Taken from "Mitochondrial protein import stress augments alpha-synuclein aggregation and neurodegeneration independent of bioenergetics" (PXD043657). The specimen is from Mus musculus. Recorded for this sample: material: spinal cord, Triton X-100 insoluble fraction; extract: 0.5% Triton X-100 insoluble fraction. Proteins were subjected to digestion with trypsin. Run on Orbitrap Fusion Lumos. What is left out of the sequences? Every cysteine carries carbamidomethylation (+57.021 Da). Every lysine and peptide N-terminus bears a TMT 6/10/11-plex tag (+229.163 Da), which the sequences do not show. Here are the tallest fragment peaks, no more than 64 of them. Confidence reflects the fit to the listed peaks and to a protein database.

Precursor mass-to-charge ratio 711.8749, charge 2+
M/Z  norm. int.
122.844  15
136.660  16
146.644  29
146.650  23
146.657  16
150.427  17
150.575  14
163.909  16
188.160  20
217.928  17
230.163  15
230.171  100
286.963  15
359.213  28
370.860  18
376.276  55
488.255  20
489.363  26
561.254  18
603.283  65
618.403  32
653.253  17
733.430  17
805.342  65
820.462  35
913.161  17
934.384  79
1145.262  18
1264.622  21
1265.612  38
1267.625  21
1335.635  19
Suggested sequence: EEDSDEIK
Est. probability: 99%
Molecular formula: C54[13C]8H101N11[15N]2O24
Calculated mass: 1421.7291 Da
Precursor error: +4.3 ppm
Backbone bonds with an ion: 7 of 7
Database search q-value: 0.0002
Precursor neutral mass: 1421.735 Da
Order not fixed by the main ion series: none
Labelled peaks:
  230.17 cleaved tag
  359.21 b1
  376.28 y1
  488.26 b2
  489.36 y2
  603.28 b3
  618.40 y3
  733.43 y4
  805.34 b5
  820.46 y5
  934.38 b6